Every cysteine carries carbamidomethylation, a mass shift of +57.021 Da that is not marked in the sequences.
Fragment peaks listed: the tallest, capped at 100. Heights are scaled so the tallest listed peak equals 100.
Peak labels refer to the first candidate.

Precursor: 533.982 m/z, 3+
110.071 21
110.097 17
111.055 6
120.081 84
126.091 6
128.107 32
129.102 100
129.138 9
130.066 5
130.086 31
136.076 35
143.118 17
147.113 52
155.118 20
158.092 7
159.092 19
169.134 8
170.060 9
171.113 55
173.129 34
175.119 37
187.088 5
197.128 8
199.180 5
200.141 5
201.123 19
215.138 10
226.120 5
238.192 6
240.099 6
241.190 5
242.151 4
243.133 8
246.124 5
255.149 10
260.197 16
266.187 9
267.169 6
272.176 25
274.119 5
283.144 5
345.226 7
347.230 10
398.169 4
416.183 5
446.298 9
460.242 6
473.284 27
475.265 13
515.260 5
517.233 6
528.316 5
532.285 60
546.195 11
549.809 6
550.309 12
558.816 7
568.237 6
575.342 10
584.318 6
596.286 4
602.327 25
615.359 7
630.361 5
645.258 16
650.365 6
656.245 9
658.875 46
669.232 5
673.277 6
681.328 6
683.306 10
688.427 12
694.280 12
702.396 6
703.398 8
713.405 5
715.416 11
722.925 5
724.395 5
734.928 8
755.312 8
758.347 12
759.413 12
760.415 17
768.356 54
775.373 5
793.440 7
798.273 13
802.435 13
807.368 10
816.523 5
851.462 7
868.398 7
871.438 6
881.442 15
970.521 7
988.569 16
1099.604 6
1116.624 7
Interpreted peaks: y1 (147.11), y2 (260.20), y3 (347.23), y4 (446.30), y5 (575.34), y6 (688.43), y7 (816.52), y9 (988.57), y10 (1116.62), y10++ (558.82), y11++ (615.36), y12++ (658.88), y13++ (722.93), y1-H2O (129.10), y1-NH3 (130.09), y4-NH3++ (215.14), y10-NH3 (1099.60), y10-H2O++ (549.81), y10-NH3++ (550.31), y12-NH3++ (650.37), b2-H2O (266.19), b2-NH3 (267.17), a1 (128.11)
Sequence: [Acetyl]-LKSLQGDKLEVSLK
Reliability: strong, 85%
Competing matches: something unlisted, very weak, 15%
PTMs: acetylation on the N-terminus | Formula: C71H126N18O23 | Cleavages seen: 12 of 13 | Protein match: Transforming growth factor-beta-induced protein ig-h3 (TGFBI, Q15582) | Residues: 589-602 | Protein's organism: Homo sapiens | Order not fixed by the main ion series: G6-D7

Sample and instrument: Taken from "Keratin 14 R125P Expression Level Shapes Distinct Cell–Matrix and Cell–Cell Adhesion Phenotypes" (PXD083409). Taxonomy: Homo sapiens. Conditions of this sample: material: integrin adhesion complexes from keratinocytes; time: 72 h culture; extract: DTBP-crosslinked integrin adhesion complex isolation, in-gel trypsin digestion. The peptides result from digestion with trypsin. Note that the instrument was Q Exactive HF.